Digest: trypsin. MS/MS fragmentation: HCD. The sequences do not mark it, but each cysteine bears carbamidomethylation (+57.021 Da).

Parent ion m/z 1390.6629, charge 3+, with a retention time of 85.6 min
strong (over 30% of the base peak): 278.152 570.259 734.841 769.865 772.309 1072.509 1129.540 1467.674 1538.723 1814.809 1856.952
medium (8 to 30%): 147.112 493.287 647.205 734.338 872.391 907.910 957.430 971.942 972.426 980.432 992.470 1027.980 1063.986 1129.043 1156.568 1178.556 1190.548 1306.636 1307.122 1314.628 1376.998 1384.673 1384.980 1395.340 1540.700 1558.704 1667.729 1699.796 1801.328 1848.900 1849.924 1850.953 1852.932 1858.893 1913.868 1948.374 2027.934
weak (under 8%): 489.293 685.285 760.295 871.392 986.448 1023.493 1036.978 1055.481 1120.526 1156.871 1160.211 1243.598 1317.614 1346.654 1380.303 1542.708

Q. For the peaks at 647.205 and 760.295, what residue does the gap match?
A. Observed difference: 113.090. Matching residue: leucine or isoleucine (L/I). Residue mass: 113.084.

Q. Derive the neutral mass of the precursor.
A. 4168.967 Da, from (m/z − 1.00728) × 3.

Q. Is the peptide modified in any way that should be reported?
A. No modifications to list.

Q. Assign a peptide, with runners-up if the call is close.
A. CAGNEDIITLRAEDNADTLALVFEAPNQEKVSDYEMK [very strong, 99%]

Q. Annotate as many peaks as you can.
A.
147.11	y1
278.15	y2
570.26	y4
647.21	b6
685.29	y5
734.34	y12++
734.84	y12++ iso1
760.30	b7
769.87	y13++
772.31	y6
871.39	y7
872.39	b16++
907.91	y15++
957.43	y16++
971.94	b18-NH3++
980.43	b18++
1027.98	b19-H2O++
1036.98	b19++
1063.99	b20-NH3++
1072.51	b20++
1120.53	b21-NH3++
1129.04	b21++
1156.57	y20++
1178.56	b22++
1243.60	b11
1306.64	y23++
1314.63	b12
1384.67	parent-H2O+++
1384.98	parent-NH3+++
1467.67	y12
1538.72	y13
1540.70	b14-H2O
1558.70	b14
1667.73	y14
1699.80	b31++
1814.81	y15
1913.87	y16

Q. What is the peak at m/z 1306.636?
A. Peak m/z 1306.636 -> y23++: the last 23 residues (NADTLALVFEAPNQEKVSDYEMK), charge 2+.